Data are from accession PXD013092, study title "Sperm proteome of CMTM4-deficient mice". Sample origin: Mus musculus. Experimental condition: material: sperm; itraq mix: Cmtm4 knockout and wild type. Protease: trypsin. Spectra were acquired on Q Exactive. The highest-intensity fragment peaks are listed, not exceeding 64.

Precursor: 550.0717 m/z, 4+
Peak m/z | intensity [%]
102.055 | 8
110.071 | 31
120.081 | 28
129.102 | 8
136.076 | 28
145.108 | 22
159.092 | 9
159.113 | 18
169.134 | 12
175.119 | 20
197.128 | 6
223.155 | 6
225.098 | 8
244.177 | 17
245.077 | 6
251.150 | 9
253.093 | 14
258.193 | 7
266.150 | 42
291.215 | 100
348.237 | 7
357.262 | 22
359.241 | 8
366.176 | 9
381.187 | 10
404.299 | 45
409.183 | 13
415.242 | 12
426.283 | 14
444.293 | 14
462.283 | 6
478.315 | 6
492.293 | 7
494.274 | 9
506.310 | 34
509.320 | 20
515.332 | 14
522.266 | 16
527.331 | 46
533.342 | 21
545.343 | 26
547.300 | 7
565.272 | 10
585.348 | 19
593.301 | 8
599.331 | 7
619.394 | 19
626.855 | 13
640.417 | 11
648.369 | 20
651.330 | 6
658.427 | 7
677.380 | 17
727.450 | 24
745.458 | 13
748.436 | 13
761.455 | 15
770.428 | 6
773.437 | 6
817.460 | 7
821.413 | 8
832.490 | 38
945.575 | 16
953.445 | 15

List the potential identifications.
[+144.1021]-VISTLSVGVDHLALDEIK[+144.1021]
How sure: 99%

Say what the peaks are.
y1+ +K[+144.1021] (291.215), y2+ +I (404.299), y3+ +E (533.342), y4+ +D (648.369), y5+ +L (761.455), y6+ +A (832.490), y7+ +L (945.575), y9++ +DH (599.331), y11++ +GV (677.380), y13++ +SV (770.428), b1+ +[+144.1021]-V (244.177), b2+ +I (357.262), b3+ +S (444.293), b4+ +T (545.343), b5+ +L (658.427), b6+ +S (745.458), b11++ (626.855), y3-H2O+ (515.332), b3-H2O+ (426.283), b4-H2O+ (527.331), b5-H2O+ (640.417), b6-H2O+ (727.450), internal-HL-CO (223.155), internal-DH-CO (225.098), internal-DE (245.077), internal-HL (251.150), internal-DH (253.093), internal-DHL (366.176), internal-GVDH (409.183), immonium E (102.055), immonium H (110.071), cleaved tag (145.108)

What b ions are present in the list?
b1, b2, b3, b4, b5, b6 and b11.

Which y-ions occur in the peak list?
y1, y2, y3, y4, y5, y6, y7, y9, y11 and y13.

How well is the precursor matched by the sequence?
Theory gives m/z 550.0725; the error is then -1.5 ppm.